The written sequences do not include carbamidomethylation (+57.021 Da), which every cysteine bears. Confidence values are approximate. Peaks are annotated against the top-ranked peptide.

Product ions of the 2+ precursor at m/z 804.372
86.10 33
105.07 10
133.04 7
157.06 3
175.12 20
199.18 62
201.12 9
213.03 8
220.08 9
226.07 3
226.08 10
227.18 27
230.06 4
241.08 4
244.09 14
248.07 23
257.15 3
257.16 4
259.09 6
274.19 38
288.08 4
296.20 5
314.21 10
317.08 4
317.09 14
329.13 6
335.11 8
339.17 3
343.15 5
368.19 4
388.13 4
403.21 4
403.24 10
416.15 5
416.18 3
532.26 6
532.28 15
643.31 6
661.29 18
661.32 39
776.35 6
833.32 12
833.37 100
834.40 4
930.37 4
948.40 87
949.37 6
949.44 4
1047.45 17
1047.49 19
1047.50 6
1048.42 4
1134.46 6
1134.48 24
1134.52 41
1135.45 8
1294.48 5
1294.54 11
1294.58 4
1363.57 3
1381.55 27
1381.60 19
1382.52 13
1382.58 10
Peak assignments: {"y1+": 175.12, "y2+": 274.19, "y3+": 403.24, "y4+": 532.28, "y5+": 661.32, "y6+": 776.35, "y7+": 833.37, "y8+": 948.40, "y9+": 1047.45, "y10+": 1134.48, "y11+": 1294.54, "y12+": 1381.55, "b2+": 227.18, "b3+": 314.21, "y2-NH3+": 257.16, "y5-H2O+": 643.31, "y8-H2O+": 930.37, "y12-H2O+": 1363.57, "b3-H2O+": 296.20, "a2+": 199.18, "internal-LS": 201.12, "internal-SC-CO": 220.08, "internal-SC-H2O": 230.06, "internal-EE-H2O": 241.08, "internal-SC": 248.07, "internal-EE": 259.09, "internal-DGD": 288.08, "internal-SCS-H2O": 317.09, "internal-SCS": 335.11, "internal-EEE": 388.13, "imm L/I": 86.10, "imm C(cam)": 133.04}
Call: LLSCSVDGDEEEVR (0.99)
Mods: only the fixed ones
Elemental formula: C64H106N18O28S
Calculated monoisotopic mass: 1606.7145 Da
Share of listed intensity explained: 70%
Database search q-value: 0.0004
Observed mass: 1606.729 Da
Order not shown by the fragments: none

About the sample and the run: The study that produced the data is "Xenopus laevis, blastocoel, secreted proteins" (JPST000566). Species of origin: Xenopus laevis. For digestion, trypsin was used.